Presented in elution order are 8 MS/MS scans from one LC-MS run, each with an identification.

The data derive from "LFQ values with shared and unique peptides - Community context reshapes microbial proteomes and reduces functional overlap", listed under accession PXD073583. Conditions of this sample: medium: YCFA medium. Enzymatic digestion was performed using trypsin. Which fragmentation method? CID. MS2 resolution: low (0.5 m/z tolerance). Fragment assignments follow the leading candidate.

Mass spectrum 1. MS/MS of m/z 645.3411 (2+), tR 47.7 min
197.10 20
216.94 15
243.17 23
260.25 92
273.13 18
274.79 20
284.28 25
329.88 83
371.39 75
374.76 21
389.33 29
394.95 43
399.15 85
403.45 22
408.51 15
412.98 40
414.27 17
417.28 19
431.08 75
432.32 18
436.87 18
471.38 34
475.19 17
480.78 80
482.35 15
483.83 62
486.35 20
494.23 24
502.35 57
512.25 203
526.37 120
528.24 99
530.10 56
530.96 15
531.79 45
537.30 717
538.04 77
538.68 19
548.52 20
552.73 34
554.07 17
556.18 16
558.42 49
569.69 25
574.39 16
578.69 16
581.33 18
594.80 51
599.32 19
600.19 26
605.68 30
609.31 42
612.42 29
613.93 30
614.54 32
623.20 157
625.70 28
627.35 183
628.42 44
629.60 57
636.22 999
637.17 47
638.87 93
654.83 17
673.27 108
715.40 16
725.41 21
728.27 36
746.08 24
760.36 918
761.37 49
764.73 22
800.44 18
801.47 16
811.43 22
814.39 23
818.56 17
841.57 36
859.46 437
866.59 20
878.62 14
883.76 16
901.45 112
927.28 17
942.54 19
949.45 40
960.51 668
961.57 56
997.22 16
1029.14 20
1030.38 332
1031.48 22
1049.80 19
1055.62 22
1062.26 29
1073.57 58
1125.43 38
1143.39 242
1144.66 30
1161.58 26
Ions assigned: 260.25 [y(2) +LK], 389.33 [y(3) +E], 526.37 [y(4) +H], 673.27 [y(5) +F], 760.36 [y(6) +S], 859.46 [y(7) +V], 960.51 [y(8) +T], 1073.57 [y(9) +I], 537.30 [y(9)(2+)], 329.88 [b(3) +TDI], 431.08 [b(4) +T], 901.45 [b(8)], 1030.38 [b(9) +E], 1143.39 [b(10) +L], 243.17 [y(2)-NH3], 841.57 [y(7)-H2O], 1055.62 [y(9)-H2O], 528.24 [y(9)-H2O(2+)], 512.25 [b(5)-H2O], 1125.43 [b(10)-H2O], 636.22 [precursor-H2O(2+)], 761.37 [y(6) isotope], 961.57 [y(8) isotope], 1031.48 [b(9) isotope]
Match: TDITVSFHELK - 0.99
Modified residues: none | Share of listed intensity explained: 68% | Taxon: Butyrivibrio fibrisolvens

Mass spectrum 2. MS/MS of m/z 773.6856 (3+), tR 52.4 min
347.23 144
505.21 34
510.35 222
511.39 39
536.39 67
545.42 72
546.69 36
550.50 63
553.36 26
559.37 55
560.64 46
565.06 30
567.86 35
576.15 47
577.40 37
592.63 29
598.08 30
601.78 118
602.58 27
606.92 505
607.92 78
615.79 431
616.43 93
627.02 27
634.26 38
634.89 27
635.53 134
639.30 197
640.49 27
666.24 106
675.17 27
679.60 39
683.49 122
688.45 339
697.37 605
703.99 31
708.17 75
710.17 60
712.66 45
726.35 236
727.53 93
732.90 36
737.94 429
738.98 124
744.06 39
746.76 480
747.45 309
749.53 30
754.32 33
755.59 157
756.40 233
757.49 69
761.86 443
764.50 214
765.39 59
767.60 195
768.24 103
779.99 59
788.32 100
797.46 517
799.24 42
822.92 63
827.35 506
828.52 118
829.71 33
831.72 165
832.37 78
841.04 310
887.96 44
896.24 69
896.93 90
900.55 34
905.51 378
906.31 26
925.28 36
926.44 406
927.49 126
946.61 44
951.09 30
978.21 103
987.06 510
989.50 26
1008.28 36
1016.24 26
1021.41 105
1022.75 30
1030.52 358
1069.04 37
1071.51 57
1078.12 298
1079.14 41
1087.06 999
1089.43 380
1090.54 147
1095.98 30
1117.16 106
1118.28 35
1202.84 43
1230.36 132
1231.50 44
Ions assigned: 347.23 [y(3) +SIK], 510.35 [y(4) +Y], 639.30 [y(5) +E], 726.35 [y(6) +S], 827.35 [y(7) +T], 926.44 [y(8) +V], 1089.43 [y(9) +Y], 601.78 [y(10)(2+) +I], 1230.36 [b(11)], 615.79 [b(11)(2+)], 697.37 [b(12)(2+) +Y], 746.76 [b(13)(2+) +V], 797.46 [b(14)(2+) +T], 841.04 [b(15)(2+) +S], 905.51 [b(16)(2+) +E], 987.06 [b(17)(2+) +Y], 1030.52 [b(18)(2+) +S], 1087.06 [b(19)(2+) +I], 1071.51 [y(9)-H2O], 606.92 [b(11)-H2O(2+)], 737.94 [b(13)-H2O(2+)], 788.32 [b(14)-H2O(2+)], 1021.41 [b(18)-H2O(2+)], 1078.12 [b(19)-H2O(2+)], 511.39 [y(4) isotope], 640.49 [y(5) isotope], 727.53 [y(6) isotope], 828.52 [y(7) isotope], 927.49 [y(8) isotope], 1090.54 [y(9) isotope], 1231.50 [b(11) isotope]
Match: GTYDNHDADQIYVTSEYSIK - 0.99
Modified residues: none | Share of listed intensity explained: 63% | Taxon: Butyrivibrio fibrisolvens

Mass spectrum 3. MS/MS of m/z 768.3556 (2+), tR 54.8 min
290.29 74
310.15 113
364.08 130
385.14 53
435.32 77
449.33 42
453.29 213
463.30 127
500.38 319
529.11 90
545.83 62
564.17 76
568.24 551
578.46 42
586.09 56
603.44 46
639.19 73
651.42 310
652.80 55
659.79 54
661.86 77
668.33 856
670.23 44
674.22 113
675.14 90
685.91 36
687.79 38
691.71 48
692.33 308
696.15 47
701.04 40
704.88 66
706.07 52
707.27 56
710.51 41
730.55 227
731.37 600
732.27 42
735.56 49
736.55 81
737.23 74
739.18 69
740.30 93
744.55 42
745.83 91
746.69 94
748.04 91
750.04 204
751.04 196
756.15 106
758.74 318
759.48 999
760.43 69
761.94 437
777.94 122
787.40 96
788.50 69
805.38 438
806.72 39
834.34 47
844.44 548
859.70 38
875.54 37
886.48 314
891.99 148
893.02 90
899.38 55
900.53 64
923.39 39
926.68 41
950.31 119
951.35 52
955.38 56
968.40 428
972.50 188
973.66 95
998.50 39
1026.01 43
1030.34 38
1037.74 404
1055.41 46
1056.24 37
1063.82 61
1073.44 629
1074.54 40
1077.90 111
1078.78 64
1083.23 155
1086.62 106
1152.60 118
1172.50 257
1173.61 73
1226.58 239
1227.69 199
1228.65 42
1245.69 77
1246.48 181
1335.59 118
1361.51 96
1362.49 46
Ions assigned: 290.29 [y(2) +DR], 453.29 [y(3) +Y], 568.24 [y(4) +D], 731.37 [y(5) +Y], 844.44 [y(6) +L], 972.50 [y(7) +Q], 1073.44 [y(8) +T], 1172.50 [y(9) +V], 1335.59 [y(10) +Y], 668.33 [y(10)(2+)], 364.08 [b(3) +AEY], 463.30 [b(4) +V], 564.17 [b(5) +T], 692.33 [b(6) +Q], 805.38 [b(7) +L], 968.40 [b(8) +Y], 1246.48 [b(10) +DY], 1361.51 [b(11) +D], 955.38 [y(7)-NH3], 674.22 [b(6)-H2O], 787.40 [b(7)-H2O], 950.31 [b(8)-H2O], 759.48 [precursor-H2O(2+)], 732.27 [y(5) isotope], 973.66 [y(7) isotope], 1074.54 [y(8) isotope], 1173.61 [y(9) isotope], 1362.49 [b(11) isotope]
Match: AEYVTQLYDYDR - 0.99
Modified residues: none | Share of listed intensity explained: 51% | Taxon: Butyrivibrio fibrisolvens

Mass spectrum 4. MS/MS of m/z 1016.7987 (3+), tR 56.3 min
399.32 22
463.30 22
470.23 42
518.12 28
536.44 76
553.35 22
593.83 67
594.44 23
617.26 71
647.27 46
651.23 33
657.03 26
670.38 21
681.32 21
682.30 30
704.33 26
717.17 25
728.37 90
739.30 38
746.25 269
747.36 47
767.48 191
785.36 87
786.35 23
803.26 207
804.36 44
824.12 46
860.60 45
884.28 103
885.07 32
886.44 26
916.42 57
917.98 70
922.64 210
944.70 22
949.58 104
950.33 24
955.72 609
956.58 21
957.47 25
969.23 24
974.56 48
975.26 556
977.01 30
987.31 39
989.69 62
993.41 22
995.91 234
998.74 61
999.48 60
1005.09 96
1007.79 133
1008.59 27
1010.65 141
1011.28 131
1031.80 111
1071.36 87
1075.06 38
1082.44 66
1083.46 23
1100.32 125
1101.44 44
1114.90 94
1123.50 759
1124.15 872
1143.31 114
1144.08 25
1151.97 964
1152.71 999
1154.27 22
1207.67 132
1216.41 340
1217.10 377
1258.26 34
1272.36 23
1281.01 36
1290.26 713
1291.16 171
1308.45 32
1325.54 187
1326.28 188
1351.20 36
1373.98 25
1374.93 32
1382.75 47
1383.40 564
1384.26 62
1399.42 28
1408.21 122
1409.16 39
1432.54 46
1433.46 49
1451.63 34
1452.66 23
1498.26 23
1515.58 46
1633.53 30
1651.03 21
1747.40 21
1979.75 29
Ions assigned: 670.38 [y(6)], 785.36 [y(7) +D], 886.44 [y(8) +T], 957.47 [y(9) +A], 1071.36 [y(11) +GG], 593.83 [y(12)(2+) +D], 767.48 [y(15)(2+) +TMD], 917.98 [y(18)(2+) +STI], 975.26 [y(19)(2+) +N], 1031.80 [y(20)(2+) +I], 1075.06 [y(21)(2+) +S], 1123.50 [y(22)(2+) +P], 1151.97 [y(23)(2+) +G], 1216.41 [y(24)(2+) +E], 1290.26 [y(25)(2+) +M(ox)], 1325.54 [y(26)(2+) +A], 884.28 [y(26)(3+)], 1383.40 [y(27)(2+) +D], 922.64 [y(27)(3+)], 955.72 [y(28)(3+) +V], 399.32 [b(4)], 470.23 [b(5) +A], 617.26 [b(6) +M(ox)], 746.25 [b(7) +E], 803.26 [b(8) +G], 987.31 [b(10) +PS], 1100.32 [b(11) +I], 1408.21 [b(28)(2+)], 1451.63 [b(29)(2+) +S], 1207.67 [y(24)-H2O(2+)], 949.58 [y(28)-H2O(3+)], 728.37 [b(7)-H2O], 1114.90 [y(22)-NH3(2+) or y(22)-H2O(2+)], 1143.31 [y(23)-H2O(2+) or y(23)-NH3(2+)], 1010.65 [precursor-H2O(3+)], 747.36 [b(7) isotope], 786.35 [y(7) isotope], 804.36 [b(8) isotope], 1101.44 [b(11) isotope]
Match: ALVDAM(ox)EGPSINSTITMDDGGATDHVAESK - 0.99
Modified residues: oxidation on M6 | Share of listed intensity explained: 60% | Taxon: Butyrivibrio fibrisolvens

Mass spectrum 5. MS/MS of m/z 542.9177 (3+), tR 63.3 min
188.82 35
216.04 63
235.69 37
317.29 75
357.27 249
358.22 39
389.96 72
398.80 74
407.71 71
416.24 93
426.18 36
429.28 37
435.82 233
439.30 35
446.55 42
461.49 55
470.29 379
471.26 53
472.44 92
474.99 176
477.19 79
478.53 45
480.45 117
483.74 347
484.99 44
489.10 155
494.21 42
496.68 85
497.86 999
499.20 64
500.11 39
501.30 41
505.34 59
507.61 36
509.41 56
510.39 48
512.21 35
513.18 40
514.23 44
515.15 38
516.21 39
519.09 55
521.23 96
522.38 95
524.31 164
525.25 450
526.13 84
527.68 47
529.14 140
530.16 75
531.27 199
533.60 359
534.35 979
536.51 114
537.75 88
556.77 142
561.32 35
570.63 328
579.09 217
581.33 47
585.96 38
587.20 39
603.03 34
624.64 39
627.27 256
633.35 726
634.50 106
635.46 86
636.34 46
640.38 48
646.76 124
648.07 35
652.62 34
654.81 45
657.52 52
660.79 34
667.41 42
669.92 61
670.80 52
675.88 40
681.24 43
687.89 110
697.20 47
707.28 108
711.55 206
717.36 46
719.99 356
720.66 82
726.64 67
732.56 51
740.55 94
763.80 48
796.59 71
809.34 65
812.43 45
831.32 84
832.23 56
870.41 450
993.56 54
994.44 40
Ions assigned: 357.27 [y(3) +PLK], 470.29 [y(4) +L], 633.35 [y(5) +Y], 796.59 [y(6) +Y], 529.14 [y(8)(2+) +M(ox)N], 646.76 [y(10)(2+) +SM(ox)], 719.99 [y(11)(2+) +F], 717.36 [b(6)], 831.32 [b(7) +N], 416.24 [b(7)(2+)], 497.86 [b(8)(2+) +Y], 579.09 [b(9)(2+) +Y], 358.22 [y(3) isotope], 471.26 [y(4) isotope], 634.50 [y(5) isotope], 832.23 [b(7) isotope]
Match: GMFSM(ox)M(ox)NYYLPLK - 0.95
Modified residues: oxidation on M5 and oxidation on M6 | Share of listed intensity explained: 31%

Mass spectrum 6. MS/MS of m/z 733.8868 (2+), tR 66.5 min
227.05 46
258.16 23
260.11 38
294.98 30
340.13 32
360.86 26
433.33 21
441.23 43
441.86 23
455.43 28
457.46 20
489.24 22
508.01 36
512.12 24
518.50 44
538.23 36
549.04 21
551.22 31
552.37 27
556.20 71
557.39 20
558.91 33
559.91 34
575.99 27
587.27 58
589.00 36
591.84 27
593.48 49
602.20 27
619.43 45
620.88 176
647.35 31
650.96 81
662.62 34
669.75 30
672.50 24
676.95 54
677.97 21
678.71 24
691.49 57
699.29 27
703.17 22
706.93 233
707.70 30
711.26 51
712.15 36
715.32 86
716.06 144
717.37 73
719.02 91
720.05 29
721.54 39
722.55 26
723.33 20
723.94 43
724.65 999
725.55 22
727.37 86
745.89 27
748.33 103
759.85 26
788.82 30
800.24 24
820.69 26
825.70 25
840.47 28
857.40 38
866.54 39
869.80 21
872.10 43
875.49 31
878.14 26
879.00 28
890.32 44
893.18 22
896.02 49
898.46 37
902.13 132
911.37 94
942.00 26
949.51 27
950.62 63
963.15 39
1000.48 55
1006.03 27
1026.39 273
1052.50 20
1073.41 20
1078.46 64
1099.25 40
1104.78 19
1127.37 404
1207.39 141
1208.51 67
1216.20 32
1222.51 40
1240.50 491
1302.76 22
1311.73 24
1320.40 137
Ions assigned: 260.11 [y(2) +LK], 647.35 [y(5) +EEE], 748.33 [y(6) +T], 911.37 [y(7) +Y], 1026.39 [y(8) +D], 1127.37 [y(9) +T], 1240.50 [y(10) +L], 620.88 [y(10)(2+)], 227.05 [b(2) +LL], 340.13 [b(3) +L], 441.23 [b(4) +T], 556.20 [b(5) +D], 949.51 [b(8) +YTE], 1078.46 [b(9) +E], 1207.39 [b(10) +E], 1320.40 [b(11) +L], 1222.51 [y(10)-H2O], 538.23 [b(5)-H2O], 724.65 [precursor-H2O(2+)], 557.39 [b(5) isotope], 1208.51 [b(10) isotope]
Match: LLLTDYTEEELK - 0.99
Modified residues: none | Share of listed intensity explained: 51% | Taxon: Butyrivibrio fibrisolvens

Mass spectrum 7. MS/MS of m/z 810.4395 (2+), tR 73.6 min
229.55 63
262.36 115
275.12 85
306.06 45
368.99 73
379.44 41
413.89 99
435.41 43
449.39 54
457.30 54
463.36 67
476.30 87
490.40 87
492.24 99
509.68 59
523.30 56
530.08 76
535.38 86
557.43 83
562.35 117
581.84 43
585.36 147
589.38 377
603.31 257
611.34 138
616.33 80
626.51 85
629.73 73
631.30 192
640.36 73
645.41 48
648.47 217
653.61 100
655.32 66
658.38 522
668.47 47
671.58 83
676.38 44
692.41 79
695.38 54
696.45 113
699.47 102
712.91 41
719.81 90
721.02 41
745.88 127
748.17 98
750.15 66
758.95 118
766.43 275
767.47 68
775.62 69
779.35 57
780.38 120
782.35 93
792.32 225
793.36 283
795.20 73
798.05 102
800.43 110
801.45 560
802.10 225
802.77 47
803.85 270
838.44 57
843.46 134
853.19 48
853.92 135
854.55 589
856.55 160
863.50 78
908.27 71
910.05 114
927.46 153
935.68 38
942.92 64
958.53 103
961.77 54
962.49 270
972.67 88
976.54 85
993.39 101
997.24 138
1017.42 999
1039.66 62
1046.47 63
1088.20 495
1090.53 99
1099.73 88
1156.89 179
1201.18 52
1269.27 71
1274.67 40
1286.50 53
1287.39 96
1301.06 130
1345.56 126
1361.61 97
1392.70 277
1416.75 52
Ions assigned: 658.38 [y(6)], 854.55 [y(8) +PV], 1017.42 [y(9) +Y], 1088.20 [y(10) +A], 306.06 [b(3) +SFA], 603.31 [b(6) +IIA], 766.43 [b(7) +Y], 863.50 [b(8) +P], 962.49 [b(9) +V], 640.36 [y(6)-H2O], 585.36 [b(6)-H2O], 801.45 [precursor-H2O(2+)], 767.47 [b(7) isotope]
Match: SFAIIAYPVPEIGDK - 0.99
Modified residues: none | Share of listed intensity explained: 34% | Taxon: Butyrivibrio fibrisolvens

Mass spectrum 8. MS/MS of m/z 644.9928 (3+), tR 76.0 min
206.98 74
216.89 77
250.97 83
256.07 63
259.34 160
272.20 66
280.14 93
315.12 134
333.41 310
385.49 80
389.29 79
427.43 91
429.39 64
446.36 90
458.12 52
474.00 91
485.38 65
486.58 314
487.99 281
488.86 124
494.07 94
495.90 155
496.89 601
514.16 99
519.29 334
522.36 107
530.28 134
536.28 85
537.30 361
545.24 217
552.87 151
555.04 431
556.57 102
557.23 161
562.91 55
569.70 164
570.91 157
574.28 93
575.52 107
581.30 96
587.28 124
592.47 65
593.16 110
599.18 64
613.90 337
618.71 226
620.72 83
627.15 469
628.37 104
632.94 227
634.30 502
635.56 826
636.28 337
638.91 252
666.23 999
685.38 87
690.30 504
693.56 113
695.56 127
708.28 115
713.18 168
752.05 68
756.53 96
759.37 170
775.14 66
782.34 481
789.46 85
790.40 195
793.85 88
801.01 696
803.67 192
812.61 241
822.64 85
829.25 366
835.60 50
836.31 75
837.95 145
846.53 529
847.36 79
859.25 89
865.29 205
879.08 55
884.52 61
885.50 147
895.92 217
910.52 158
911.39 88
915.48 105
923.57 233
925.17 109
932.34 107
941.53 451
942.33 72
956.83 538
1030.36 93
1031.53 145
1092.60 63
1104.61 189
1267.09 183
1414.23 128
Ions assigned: 519.29 [y(5)], 666.23 [y(6) +F], 829.25 [y(7) +Y], 496.89 [y(8)(2+) +Y], 690.30 [y(12)(2+)], 775.14 [y(14)(2+) +GL], 272.20 [b(3) +TGL], 941.53 [b(10)], 1104.61 [b(11) +Y], 552.87 [b(11)(2+)], 634.30 [b(12)(2+) +Y], 708.28 [b(13)(2+) +F], 801.01 [b(15)(2+) +DA], 865.29 [b(16)(2+) +E], 315.12 [y(3)-H2O], 879.08 [y(16)-H2O(2+)], 537.30 [b(6)-H2O], 756.53 [b(14)-H2O(2+)], 942.33 [b(10) isotope]
Match: TGLLGLDTGIYYFDAEGK - 0.99
Modified residues: none | Share of listed intensity explained: 31% | Taxon: Butyrivibrio fibrisolvens